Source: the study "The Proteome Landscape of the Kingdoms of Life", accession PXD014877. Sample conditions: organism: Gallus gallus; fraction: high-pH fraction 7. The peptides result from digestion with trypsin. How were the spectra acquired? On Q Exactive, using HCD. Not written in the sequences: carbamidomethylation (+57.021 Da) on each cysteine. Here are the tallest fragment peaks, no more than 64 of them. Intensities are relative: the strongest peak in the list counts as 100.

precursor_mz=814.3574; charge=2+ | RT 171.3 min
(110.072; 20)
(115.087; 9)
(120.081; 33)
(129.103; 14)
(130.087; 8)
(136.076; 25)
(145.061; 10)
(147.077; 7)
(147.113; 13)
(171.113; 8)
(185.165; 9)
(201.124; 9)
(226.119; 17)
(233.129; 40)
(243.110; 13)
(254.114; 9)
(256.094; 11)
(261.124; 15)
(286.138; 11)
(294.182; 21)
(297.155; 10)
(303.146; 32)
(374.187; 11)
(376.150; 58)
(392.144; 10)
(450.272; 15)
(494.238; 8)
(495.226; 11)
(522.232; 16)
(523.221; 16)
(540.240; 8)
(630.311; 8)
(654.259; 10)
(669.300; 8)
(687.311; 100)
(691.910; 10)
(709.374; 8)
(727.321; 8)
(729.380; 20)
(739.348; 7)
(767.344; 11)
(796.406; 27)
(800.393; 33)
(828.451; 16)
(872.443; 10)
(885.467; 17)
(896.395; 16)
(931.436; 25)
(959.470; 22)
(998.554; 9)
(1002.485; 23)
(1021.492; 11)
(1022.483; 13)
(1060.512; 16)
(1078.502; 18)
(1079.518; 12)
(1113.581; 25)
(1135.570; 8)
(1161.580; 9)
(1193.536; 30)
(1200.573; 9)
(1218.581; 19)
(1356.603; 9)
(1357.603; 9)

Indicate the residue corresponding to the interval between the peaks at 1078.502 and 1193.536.
Spacing 115.034 -> aspartate (D), residue mass 115.027.

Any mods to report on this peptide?
No, none.

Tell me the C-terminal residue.
Phenylalanine (F)

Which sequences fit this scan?
SSPYDFMLPSEAHF
Est. probability: 99%

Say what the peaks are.
110.072 (imm. H); 120.081 (imm. F); 136.076 (imm. Y); 147.077 (a2); 254.114 (b3-H2O); 303.146 (y2); 374.187 (y3); 376.150 (internal PYD); 522.232 (internal PSEAH); 523.221 (internal PYDF); 654.259 (internal PYDFM); 669.300 (y6-H2O); 687.311 (y6); 727.321 (y12^2); 767.344 (internal PYDFML); 800.393 (y7); 931.436 (y8); 1060.512 (y9-H2O); 1078.502 (y9); 1193.536 (y10); 1356.603 (y11); 1357.603 (y11+i)